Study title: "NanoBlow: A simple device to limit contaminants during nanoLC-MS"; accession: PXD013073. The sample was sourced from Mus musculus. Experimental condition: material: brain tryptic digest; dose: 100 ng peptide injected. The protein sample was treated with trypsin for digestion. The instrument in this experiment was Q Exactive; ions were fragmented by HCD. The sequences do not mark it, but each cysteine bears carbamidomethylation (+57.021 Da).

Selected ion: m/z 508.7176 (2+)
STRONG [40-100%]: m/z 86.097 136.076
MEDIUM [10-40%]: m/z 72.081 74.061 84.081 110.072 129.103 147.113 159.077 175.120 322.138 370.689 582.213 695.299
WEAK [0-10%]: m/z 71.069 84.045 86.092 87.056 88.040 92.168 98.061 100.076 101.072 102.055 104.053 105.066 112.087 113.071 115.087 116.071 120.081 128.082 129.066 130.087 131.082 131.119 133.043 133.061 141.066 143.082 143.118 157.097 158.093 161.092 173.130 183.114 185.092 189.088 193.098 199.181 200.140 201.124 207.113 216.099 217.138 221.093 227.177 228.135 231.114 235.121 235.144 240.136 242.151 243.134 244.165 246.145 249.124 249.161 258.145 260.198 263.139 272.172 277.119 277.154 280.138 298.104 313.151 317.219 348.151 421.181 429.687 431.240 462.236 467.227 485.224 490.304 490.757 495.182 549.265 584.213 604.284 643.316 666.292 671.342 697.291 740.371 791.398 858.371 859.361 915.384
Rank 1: TGYLSCCR
Match confidence: 99%
Mods: only the fixed ones | Error: -0.9 ppm | Backbone bonds with an ion: 6 of 7 | Cleavage: one end was not made by the enzyme
Assigned peaks:
ion	m/z
a1	74.061
imm(L/I)	86.097
imm(R-NH3)	112.087
a2	131.082
imm(C(cam))	133.043
imm(Y)	136.076
b2-H2O	141.066
y1-NH3	158.093
b2	159.077
internal-LS-CO	173.130
y1	175.120
internal-LS-H2O	183.114
internal-GY-CO	193.098
internal-LS	201.124
internal-GY	221.093
internal-YL-CO	249.161
internal-YL	277.154
b3	322.138
y5²⁺	348.151
y6²⁺	429.687
y3	495.182
y4	582.213
y5	695.299
y6	858.371
y7	915.384